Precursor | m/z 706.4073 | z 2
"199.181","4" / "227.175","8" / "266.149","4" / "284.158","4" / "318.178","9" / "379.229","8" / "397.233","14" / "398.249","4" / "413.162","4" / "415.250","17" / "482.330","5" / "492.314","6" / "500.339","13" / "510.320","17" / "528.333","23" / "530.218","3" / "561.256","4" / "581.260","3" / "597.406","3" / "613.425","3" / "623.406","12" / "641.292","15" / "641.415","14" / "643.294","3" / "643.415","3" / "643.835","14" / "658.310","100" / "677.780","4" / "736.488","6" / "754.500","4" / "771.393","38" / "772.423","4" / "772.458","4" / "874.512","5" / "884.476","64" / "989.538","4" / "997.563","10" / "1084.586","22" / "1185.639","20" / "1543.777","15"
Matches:
- ILTSILLPNENGK (confidence 99%)
PTMs: none | Elemental formula: C63H110N16O20 | Calculated mass: 1410.8082 Da | Bonds covered: 8 of 12 | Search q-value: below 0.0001 | From protein: BPI fold-containing family B member 1 (BPIFB1, Q8SPF8) | Organism: Bos taurus | Residues the ladder does not order: N9-E10, N11-K13
Fragment ions: 318.178 (y(3)+) | 561.256 (y(5)+) | 658.310 (y(6)+) | 771.393 (y(7)+) | 884.476 (y(8)+) | 997.563 (y(9)+) | 1084.586 (y(10)+) | 1185.639 (y(11)+) | 227.175 (b(2)+) | 415.250 (b(4)+) | 528.333 (b(5)+) | 641.415 (b(6)+) | 754.500 (b(7)+) | 641.292 (y(6)-NH3+) | 510.320 (b(5)-H2O+) | 623.406 (b(6)-H2O+) | 736.488 (b(7)-H2O+) | 199.181 (a(2)+) | 500.339 (a(5)+) | 613.425 (a(6)+)

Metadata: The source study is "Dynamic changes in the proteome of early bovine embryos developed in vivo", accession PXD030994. The sample derives from Bos taurus. Cleaved with trypsin. Instrument: timsTOF Pro.